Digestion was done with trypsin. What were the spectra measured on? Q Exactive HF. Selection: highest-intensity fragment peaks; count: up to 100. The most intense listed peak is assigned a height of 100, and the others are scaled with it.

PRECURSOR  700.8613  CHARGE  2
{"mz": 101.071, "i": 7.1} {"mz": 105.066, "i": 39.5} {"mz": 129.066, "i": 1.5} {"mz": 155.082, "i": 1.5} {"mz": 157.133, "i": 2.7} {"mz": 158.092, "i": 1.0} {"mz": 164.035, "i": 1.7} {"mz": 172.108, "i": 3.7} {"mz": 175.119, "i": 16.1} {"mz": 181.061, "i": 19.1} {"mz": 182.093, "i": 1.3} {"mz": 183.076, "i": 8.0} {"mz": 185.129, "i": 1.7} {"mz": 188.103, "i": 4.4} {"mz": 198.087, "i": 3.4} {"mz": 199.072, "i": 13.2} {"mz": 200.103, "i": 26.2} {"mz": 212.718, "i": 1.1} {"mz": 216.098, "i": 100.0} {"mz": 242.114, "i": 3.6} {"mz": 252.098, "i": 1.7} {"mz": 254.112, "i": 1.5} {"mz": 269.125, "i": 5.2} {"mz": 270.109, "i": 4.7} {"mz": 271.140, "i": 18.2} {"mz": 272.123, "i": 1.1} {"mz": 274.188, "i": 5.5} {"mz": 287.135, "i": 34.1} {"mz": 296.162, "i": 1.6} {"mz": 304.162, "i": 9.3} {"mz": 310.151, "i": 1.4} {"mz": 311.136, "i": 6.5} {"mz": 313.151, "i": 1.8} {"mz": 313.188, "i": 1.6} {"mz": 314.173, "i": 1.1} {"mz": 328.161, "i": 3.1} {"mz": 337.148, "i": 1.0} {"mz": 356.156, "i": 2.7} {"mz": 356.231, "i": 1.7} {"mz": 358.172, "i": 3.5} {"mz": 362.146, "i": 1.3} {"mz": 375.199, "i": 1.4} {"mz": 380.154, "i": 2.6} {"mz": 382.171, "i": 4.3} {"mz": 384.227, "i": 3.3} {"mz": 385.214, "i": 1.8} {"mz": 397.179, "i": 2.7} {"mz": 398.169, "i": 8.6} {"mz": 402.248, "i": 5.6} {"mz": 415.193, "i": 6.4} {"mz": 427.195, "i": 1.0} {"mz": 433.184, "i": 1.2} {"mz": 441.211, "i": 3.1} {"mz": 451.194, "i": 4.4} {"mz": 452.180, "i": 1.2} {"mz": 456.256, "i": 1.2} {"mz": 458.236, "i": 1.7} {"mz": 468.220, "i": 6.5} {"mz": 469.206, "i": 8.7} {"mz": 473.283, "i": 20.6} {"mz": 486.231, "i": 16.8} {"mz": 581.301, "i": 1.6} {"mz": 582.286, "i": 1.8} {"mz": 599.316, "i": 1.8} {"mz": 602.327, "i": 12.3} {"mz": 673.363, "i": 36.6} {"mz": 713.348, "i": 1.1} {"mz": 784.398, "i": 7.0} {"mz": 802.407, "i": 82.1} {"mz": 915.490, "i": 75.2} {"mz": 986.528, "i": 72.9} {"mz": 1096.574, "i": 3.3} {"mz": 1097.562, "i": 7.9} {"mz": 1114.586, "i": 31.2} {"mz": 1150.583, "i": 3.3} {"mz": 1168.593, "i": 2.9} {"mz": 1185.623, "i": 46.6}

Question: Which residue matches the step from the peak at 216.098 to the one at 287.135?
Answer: A gap of 71.037 fits alanine (A), residue mass 71.037.

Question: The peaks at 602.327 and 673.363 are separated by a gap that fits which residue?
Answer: The gap equals 71.036 and corresponds to alanine (A), which has a residue mass of 71.037.

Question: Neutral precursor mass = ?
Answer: From (m/z − 1.00728) × 2 we get 1399.708 Da.

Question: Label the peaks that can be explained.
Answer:
- y1, 175.119
- y2, 274.188
- y3, 402.248
- y4, 473.283
- y5, 602.327
- y6, 673.363
- y7, 802.407
- y8, 915.490
- y9, 986.528
- y10, 1114.586
- y11, 1185.623
- b2, 216.098
- b3, 287.135
- b4, 415.193
- b5, 486.231
- b6, 599.316
- y1-NH3, 158.092
- y4-NH3, 456.256
- y7-H2O, 784.398
- y10-H2O, 1096.574
- y10-NH3, 1097.562
- y11-NH3, 1168.593
- b2-H2O, 198.087
- b2-NH3, 199.072
- b3-H2O, 269.125
- b3-NH3, 270.109
- b4-H2O, 397.179
- b4-NH3, 398.169
- b5-H2O, 468.220
- b5-NH3, 469.206
- b6-H2O, 581.301
- b6-NH3, 582.286
- a2, 188.103
- a5, 458.236
- int. AI-CO, 157.133
- int. QA-CO, 172.108
- int. AI, 185.129
- int. QA, 200.103
- int. AEA-H2O, 254.112
- int. AQA, 271.140
- int. AEA, 272.123
- int. AIE-H2O, 296.162
- int. QAI, 313.188
- int. AIE, 314.173
- int. QAQ, 328.161
- int. AQAI, 384.227
- immonium Q, 101.071

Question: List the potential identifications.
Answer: SQAQAIEAEAQVR - 0.99